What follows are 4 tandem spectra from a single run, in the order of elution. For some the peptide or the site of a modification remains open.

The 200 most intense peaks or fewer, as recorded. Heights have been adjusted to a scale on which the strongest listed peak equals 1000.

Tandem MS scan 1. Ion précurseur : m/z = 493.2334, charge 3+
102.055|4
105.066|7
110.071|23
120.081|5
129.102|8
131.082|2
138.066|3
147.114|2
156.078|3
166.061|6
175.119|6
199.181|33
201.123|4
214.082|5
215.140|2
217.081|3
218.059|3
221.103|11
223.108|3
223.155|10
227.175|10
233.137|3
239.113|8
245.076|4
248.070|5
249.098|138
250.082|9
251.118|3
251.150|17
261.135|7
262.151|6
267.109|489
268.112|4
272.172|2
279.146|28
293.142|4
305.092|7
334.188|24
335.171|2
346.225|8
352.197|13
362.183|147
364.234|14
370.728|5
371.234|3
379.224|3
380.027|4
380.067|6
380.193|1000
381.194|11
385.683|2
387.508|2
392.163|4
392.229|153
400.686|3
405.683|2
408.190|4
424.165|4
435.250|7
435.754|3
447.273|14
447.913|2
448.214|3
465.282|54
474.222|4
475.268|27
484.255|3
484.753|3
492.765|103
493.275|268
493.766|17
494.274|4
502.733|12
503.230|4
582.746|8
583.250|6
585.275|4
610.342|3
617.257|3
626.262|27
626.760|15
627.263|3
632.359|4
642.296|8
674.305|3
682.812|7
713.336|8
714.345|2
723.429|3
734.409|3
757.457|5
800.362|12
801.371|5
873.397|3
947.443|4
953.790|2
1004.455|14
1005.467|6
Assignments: imm. E = 102.055 | imm. H = 110.071 | imm. F = 120.081 | y1 = 175.119 | a2 = 199.181 | b2 = 227.175 | y2 = 262.151 | y5++ = 293.142 | y8++ = 400.686 | y4 = 448.214 | y9++ = 474.222 | y10++ = 502.733 | y10++ isotope = 503.230 | y11++ = 582.746 | y11++ isotope = 583.250 | y5 = 585.275 | y12-H2O++ = 617.257 | y12++ = 626.262 | y12++ isotope = 626.760 | y12++ 2nd isotope = 627.263 | y6 = 642.296 | y13++ = 682.812 | y7 = 713.336 | y7 isotope = 714.345 | y8 = 800.362 | y8 isotope = 801.371 | y9 = 947.443 | y10 = 1004.455
Call: ILSC[Carbamidomethyl]GFSAGHGESR
Confidence: 0.60
Neutral mass: 1476.678 Da

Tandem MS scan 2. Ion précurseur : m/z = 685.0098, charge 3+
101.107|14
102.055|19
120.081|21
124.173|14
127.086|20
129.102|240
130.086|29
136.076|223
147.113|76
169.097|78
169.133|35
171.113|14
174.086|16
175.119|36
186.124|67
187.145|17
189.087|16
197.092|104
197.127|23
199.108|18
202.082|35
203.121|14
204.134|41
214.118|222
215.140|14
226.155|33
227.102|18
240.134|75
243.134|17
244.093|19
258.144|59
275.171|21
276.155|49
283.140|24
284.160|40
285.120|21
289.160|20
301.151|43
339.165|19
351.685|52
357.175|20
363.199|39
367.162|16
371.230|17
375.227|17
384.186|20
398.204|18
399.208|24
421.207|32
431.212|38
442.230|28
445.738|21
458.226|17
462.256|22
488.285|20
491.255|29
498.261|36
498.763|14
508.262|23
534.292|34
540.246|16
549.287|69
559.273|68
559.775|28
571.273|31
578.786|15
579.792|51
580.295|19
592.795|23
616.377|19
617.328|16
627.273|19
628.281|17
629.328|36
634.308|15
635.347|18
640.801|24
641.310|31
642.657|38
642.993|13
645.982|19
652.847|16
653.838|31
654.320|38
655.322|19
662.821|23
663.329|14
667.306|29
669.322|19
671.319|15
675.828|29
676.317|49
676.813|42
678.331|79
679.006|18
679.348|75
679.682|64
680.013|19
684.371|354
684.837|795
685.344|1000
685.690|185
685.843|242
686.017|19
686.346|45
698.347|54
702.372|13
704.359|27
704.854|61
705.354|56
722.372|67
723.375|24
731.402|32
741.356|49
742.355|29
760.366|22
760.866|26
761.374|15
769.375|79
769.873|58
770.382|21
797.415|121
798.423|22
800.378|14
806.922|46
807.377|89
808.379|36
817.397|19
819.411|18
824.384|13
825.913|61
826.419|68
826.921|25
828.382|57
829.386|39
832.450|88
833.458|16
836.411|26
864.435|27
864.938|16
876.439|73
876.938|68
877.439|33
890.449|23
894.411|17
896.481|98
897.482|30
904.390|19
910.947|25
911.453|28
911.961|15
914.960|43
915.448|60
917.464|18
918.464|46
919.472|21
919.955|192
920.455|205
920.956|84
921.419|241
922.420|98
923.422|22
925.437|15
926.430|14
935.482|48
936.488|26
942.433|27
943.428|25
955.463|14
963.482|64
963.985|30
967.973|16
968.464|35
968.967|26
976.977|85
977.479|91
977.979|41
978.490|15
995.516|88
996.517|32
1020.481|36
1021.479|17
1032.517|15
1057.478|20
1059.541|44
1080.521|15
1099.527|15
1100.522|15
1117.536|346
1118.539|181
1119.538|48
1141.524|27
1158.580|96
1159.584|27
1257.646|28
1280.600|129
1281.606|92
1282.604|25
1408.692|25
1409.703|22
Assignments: imm. K = 101.107 | imm. E = 102.055 | y1-H2O = 129.102 | y1-NH3 = 130.086 | imm. Y = 136.076 | y1 = 147.113 | int(PV-CO) = 169.133 | int(NS-CO) = 174.086 | a2 = 186.124 | int(TL-CO) = 187.145 | int(ST) = 189.087 | b2-NH3 = 197.092 | int(PV) = 197.127 | int(NS) = 202.082 | b2 = 214.118 | int(TL) = 215.140 | int(LE) = 243.134 | int(NE) = 244.093 | y2-H2O = 258.144 | y2 = 276.155 | b3-H2O = 283.140 | b3 = 301.151 | int(LEK) = 371.230 | y3 = 375.227 | b4-H2O = 384.186 | int(EKY) = 421.207 | int(STLE) = 431.212 | y4 = 462.256 | int(KYPV) = 488.285 | b5-NH3 = 498.261 | b9-NH3++ = 508.262 | int(LEKY) = 534.292 | y5 = 549.287 | y10++ = 559.273 | y10++ isotope = 559.775 | y11++ = 640.801 | y6 = 678.331 | precursor-NH3+++ = 679.006 | y12++ = 704.854 | y12++ isotope = 705.354 | y13-H2O++ = 760.366 | y13-NH3++ = 760.866 | y13-NH3++ isotope = 761.374 | y13++ = 769.375 | y13++ isotope = 769.873 | y13++ 2nd isotope = 770.382 | y7 = 807.377 | y7 isotope = 808.379 | y14-NH3++ = 817.397 | y14++ = 825.913 | y14++ isotope = 826.419 | y14++ 2nd isotope = 826.921 | y15++ = 876.439 | y15++ isotope = 876.938 | y15++ 2nd isotope = 877.439 | y8-NH3 = 904.390 | y16-H2O++ = 910.947 | y16-H2O++ isotope = 911.453 | y16-H2O++ 2nd isotope = 911.961 | b8-NH3 = 918.464 | b8-NH3 isotope = 919.472 | y16++ = 919.955 | y16++ isotope = 920.455 | y16++ 2nd isotope = 920.956 | y8 = 921.419 | y8 isotope = 922.420 | y8 2nd isotope = 923.422 | b8 = 935.482 | b8 isotope = 936.488 | y17-H2O++ = 967.973 | y17-NH3++ = 968.464 | y17-NH3++ isotope = 968.967 | y17++ = 976.977 | y17++ isotope = 977.479 | y17++ 2nd isotope = 977.979 | y17++ 3rd isotope = 978.490 | y9 = 1020.481 | y9 isotope = 1021.479 | y10-H2O = 1099.527 | y10-H2O isotope = 1100.522 | y10 = 1117.536 | y10 isotope = 1118.539 | y10 2nd isotope = 1119.538 | y11 = 1280.600 | y11 isotope = 1281.606 | y11 2nd isotope = 1282.604 | y12 = 1408.692 | y12 isotope = 1409.703
Call: VNSTLEKYPVNEESSVEK picked at isotope +1
Confidence: 0.99
Modified residues: none; Neutral mass: 2052.008 Da (M+1 peak)

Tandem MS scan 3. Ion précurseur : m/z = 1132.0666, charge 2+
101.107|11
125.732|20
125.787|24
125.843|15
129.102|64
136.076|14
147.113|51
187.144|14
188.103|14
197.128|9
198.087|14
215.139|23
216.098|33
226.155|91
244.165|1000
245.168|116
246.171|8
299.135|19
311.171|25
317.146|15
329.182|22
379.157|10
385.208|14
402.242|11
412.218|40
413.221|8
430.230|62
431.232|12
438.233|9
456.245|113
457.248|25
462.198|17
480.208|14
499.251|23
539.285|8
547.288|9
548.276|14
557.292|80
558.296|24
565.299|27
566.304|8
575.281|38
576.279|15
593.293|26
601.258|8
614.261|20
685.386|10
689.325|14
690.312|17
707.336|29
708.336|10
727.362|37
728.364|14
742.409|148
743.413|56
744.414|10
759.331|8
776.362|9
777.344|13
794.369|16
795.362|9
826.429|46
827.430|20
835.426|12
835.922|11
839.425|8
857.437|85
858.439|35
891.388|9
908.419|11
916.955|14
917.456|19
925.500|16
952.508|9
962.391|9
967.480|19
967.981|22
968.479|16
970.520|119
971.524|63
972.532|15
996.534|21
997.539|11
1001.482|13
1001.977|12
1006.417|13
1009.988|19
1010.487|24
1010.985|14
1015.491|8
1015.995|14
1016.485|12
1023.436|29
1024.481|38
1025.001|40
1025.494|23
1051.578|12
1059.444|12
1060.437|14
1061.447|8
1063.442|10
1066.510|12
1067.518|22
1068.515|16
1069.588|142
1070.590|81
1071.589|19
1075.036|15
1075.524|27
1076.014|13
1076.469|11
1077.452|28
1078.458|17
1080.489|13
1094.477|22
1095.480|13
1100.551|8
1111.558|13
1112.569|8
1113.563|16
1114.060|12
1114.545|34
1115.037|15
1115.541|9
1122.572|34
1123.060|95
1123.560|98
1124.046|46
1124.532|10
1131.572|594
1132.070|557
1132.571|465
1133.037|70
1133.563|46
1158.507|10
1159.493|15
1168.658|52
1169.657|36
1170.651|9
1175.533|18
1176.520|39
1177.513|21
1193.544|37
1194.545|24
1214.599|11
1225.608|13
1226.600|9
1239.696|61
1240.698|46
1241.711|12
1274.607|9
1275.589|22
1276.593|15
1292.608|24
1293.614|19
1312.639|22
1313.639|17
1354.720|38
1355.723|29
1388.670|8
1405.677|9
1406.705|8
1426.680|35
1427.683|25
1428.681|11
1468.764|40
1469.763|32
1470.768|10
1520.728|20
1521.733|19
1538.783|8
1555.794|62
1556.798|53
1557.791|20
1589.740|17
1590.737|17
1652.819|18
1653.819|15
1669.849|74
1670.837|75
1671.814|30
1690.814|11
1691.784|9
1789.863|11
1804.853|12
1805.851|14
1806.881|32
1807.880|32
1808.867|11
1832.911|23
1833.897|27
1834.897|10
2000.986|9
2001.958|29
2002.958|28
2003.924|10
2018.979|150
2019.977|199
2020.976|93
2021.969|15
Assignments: imm. K = 101.107 | y1-H2O = 129.102 | imm. Y = 136.076 | y1 = 147.113 | a2 = 187.144 | int(TN-CO) = 188.103 | b2-H2O = 197.128 | int(TN-H2O) = 198.087 | b2 = 215.139 | int(TN) = 216.098 | y2-H2O = 226.155 | y2 = 244.165 | y2 isotope = 245.168 | y2 2nd isotope = 246.171 | int(TNT-H2O) = 299.135 | b3-H2O = 311.171 | int(TNT) = 317.146 | b3 = 329.182 | int(DAVV) = 385.208 | b4-H2O = 412.218 | b4-H2O isotope = 413.221 | b4 = 430.230 | b4 isotope = 431.232 | y4-H2O = 438.233 | y4 = 456.245 | y4 isotope = 457.248 | int(TNTY) = 480.208 | y5-H2O = 539.285 | y5 = 557.292 | y5 isotope = 558.296 | a5 = 565.299 | a5 isotope = 566.304 | b5-H2O = 575.281 | b5 = 593.293 | y6 = 685.386 | b6-H2O = 689.325 | b6-NH3 = 690.312 | b6 = 707.336 | b6 isotope = 708.336 | y7 = 742.409 | y7 isotope = 743.413 | y7 2nd isotope = 744.414 | b7-H2O = 776.362 | b7-NH3 = 777.344 | b7 = 794.369 | y16++ = 835.426 | y16++ isotope = 835.922 | y8-H2O = 839.425 | y8 = 857.437 | y8 isotope = 858.439 | b8-NH3 = 891.388 | b8 = 908.419 | y17++ = 916.955 | y17++ isotope = 917.456 | y9-H2O = 952.508 | y18++ = 967.480 | y18++ isotope = 967.981 | y18++ 2nd isotope = 968.479 | y9 = 970.520 | y9 isotope = 971.524 | y9 2nd isotope = 972.532 | b19-NH3++ = 1001.482 | b19-NH3++ isotope = 1001.977 | b9-NH3 = 1006.417 | b19++ = 1009.988 | b19++ isotope = 1010.487 | b19++ 2nd isotope = 1010.985 | y19-H2O++ = 1015.491 | y19-NH3++ = 1015.995 | b9 = 1023.436 | y10-H2O = 1051.578 | y20-NH3++ = 1066.510 | y10 = 1069.588 | y10 isotope = 1070.590 | y10 2nd isotope = 1071.589 | b10-H2O = 1076.469 | b10-NH3 = 1077.452 | b10-NH3 isotope = 1078.458 | b10 = 1094.477 | b10 isotope = 1095.480 | precursor-NH3++ = 1123.060 | precursor-NH3++ isotope = 1123.560 | precursor++ = 1131.572 | precursor++ isotope = 1132.070 | precursor++ 2nd isotope = 1132.571 | y11 = 1168.658 | y11 isotope = 1169.657 | y11 2nd isotope = 1170.651 | b11-H2O = 1175.533 | b11-NH3 = 1176.520 | b11 = 1193.544 | b11 isotope = 1194.545 | y12 = 1239.696 | y12 isotope = 1240.698 | y12 2nd isotope = 1241.711 | b12-H2O = 1274.607 | b12-NH3 = 1275.589 | b12-NH3 isotope = 1276.593 | b12 = 1292.608 | b12 isotope = 1293.614 | y13 = 1354.720 | y13 isotope = 1355.723 | b13-NH3 = 1388.670 | y14 = 1468.764 | y14 isotope = 1469.763 | y14 2nd isotope = 1470.768 | b14 = 1520.728 | b14 isotope = 1521.733 | y15-NH3 = 1538.783 | y15 = 1555.794 | y15 isotope = 1556.798 | y15 2nd isotope = 1557.791 | y16-NH3 = 1652.819 | y16-NH3 isotope = 1653.819 | y16 = 1669.849 | b17-NH3 = 1789.863 | b17 = 1806.881 | b17 isotope = 1807.880 | y17 = 1832.911 | b19 = 2018.979 | b19 isotope = 2019.977 | b19 2nd isotope = 2020.976 | b19 3rd isotope = 2021.969
Call: ITNTYNSNDAVVLDGKTPDPK picked at isotope +1
Confidence: 0.99
Modified residues: none; Neutral mass: 2262.119 Da (M+1 peak)

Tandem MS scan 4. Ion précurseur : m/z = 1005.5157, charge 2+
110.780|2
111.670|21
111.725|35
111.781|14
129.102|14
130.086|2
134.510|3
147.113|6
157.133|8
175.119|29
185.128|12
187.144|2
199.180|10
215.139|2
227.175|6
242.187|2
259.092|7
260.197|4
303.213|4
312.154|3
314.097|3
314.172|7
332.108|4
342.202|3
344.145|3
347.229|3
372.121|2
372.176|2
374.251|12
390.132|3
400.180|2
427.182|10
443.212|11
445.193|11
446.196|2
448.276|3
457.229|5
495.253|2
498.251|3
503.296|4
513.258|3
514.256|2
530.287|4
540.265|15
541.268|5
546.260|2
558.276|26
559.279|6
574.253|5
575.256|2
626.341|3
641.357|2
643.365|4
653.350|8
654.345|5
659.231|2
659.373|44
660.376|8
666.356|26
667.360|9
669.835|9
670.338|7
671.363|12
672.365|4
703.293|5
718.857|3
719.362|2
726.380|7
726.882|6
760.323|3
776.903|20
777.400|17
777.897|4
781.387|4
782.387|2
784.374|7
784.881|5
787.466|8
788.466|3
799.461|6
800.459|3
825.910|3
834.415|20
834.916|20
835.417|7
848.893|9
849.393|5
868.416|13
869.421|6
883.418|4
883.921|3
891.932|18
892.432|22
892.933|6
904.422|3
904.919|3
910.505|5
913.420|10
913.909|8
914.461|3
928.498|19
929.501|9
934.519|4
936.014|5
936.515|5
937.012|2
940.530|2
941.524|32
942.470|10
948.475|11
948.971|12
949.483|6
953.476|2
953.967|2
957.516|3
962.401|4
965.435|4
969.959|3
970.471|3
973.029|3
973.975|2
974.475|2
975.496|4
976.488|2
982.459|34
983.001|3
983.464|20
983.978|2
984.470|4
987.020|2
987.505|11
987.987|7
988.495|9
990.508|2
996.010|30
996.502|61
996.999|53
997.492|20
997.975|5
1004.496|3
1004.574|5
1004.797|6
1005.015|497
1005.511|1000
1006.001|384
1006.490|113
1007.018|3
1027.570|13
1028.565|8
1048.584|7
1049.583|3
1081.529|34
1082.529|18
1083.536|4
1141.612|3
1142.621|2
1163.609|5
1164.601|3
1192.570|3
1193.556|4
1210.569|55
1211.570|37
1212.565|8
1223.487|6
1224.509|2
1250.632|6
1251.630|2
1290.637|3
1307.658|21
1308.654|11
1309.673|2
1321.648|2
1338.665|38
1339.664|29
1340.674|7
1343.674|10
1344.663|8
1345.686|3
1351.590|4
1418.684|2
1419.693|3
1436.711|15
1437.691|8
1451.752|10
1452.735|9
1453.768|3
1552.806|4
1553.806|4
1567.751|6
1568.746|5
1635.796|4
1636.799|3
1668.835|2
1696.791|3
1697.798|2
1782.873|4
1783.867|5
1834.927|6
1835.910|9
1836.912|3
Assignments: y1 = 175.119 | int(TL-CO) = 187.144 | a2 = 199.180 | int(TL) = 215.139 | b2 = 227.175 | int(LK) = 242.187 | y2 = 303.213 | int(DDT-H2O) = 314.097 | int(DDT) = 332.108 | b3 = 342.202 | int(LDD) = 344.145 | y3 = 374.251 | int(LDDT) = 445.193 | int(LDDT) isotope = 446.196 | b4 = 457.229 | y4 = 503.296 | a5 = 530.287 | b5-H2O = 540.265 | b5-H2O isotope = 541.268 | b5 = 558.276 | b5 isotope = 559.279 | a6 = 643.365 | b6-H2O = 653.350 | y5 = 666.356 | y5 isotope = 667.360 | y11++ = 669.835 | y11++ isotope = 670.338 | b6 = 671.363 | b6 isotope = 672.365 | y12++ = 726.380 | y12++ isotope = 726.882 | y13++ = 776.903 | y13++ isotope = 777.400 | y13++ 2nd isotope = 777.897 | y6 = 781.387 | y6 isotope = 782.387 | b7 = 799.461 | b7 isotope = 800.459 | y14-NH3++ = 825.910 | y14++ = 834.415 | y14++ isotope = 834.916 | y14++ 2nd isotope = 835.417 | y7 = 868.416 | y7 isotope = 869.421 | y15-NH3++ = 883.418 | y15-NH3++ isotope = 883.921 | y15++ = 891.932 | y15++ isotope = 892.432 | y15++ 2nd isotope = 892.933 | b8 = 928.498 | b8 isotope = 929.501 | y16++ = 948.475 | y16++ isotope = 948.971 | y8-NH3 = 965.435 | y8 = 982.459 | y8 isotope = 983.464 | y8 2nd isotope = 984.470 | precursor-H2O++ = 996.010 | precursor-NH3++ = 996.502 | precursor-NH3++ isotope = 996.999 | precursor-NH3++ 2nd isotope = 997.492 | precursor++ = 1005.015 | precursor++ isotope = 1005.511 | b9 = 1027.570 | b9 isotope = 1028.565 | y9 = 1081.529 | y9 isotope = 1082.529 | y9 2nd isotope = 1083.536 | b10 = 1141.612 | b10 isotope = 1142.621 | y10-H2O = 1192.570 | y10-NH3 = 1193.556 | y10 = 1210.569 | y10 isotope = 1211.570 | y10 2nd isotope = 1212.565 | y11-NH3 = 1321.648 | y11 = 1338.665 | y11 isotope = 1339.664 | y11 2nd isotope = 1340.674 | b12 = 1343.674 | y12 = 1451.752 | y13 = 1552.806 | y13 isotope = 1553.806 | b14 = 1635.796 | b14 isotope = 1636.799 | y15 = 1782.873 | y15 isotope = 1783.867 | b16 = 1834.927
Call: ILDDTLKEVNSDYEAKR picked at isotope +1
Confidence: 0.99
Modified residues: none; Neutral mass: 2009.017 Da (M+1 peak)

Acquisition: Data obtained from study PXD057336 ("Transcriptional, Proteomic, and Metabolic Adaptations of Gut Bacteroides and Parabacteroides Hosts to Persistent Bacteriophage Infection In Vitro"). enzyme=trypsin. Spectra from Orbitrap Exploris 480, fragmentation method HCD.